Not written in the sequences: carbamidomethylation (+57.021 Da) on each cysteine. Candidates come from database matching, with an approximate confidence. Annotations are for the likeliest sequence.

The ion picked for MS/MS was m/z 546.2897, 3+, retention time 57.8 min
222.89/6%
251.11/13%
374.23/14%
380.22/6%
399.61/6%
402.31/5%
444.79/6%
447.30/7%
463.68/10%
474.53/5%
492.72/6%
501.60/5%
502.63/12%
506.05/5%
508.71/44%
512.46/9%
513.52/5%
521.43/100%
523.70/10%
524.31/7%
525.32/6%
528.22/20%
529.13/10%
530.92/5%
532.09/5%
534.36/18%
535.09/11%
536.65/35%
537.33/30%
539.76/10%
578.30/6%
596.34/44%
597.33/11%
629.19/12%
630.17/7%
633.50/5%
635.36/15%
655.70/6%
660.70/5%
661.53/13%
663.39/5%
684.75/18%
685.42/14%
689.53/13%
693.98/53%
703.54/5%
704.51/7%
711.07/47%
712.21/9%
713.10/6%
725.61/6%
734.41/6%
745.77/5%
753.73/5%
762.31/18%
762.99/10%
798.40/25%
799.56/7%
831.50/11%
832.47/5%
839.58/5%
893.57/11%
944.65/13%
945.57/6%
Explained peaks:
- 251.11: b2
- 380.22: b3
- 399.61: y6(2+)
- 463.68: y7(2+)
- 508.71: y12(3+)
- 512.46: y8-18(2+)
- 521.43: y8(2+)
- 578.30: b5-18
- 596.34: b5
- 597.33: b5 M+1
- 629.19: y10(2+)
- 635.36: y5
- 689.53: b11(2+)
- 693.98: y11(2+)
- 711.07: b6
- 712.21: b6 M+1
- 762.31: y12(2+)
- 798.40: y6
- 799.56: y6 M+1
Hits:
1. IHETDDKYVYLLK, 99%
Mods: none
Elemental formula: C76H117N17O23
Theoretical neutral mass: 1635.8508 Da
Error: -2.2 ppm
Intensity explained: 51%
Backbone bonds with an ion: 8 of 12
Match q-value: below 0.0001
Protein: Uncharacterized protein (NWMN_0039, A0A0H3K673)
Residues: 342-354
Residues whose order the peaks leave open: T4-D5, V9-L11, L12-K13

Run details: Taxon: Staphylococcus aureus subsp. aureus str. Newman. Sample conditions: strain: Newman; material: cells; medium: chemically defined medium without methionine; treatment: methionine addition after methionine deprivation; dose: 10 mM methionine; time: 240 min after methionine addition; method: Orbitrap Elite, label-free. Digestion enzyme: trypsin. Ion dissociation was performed by CID. Low-resolution MS/MS; allow 0.5 m/z on fragment masses.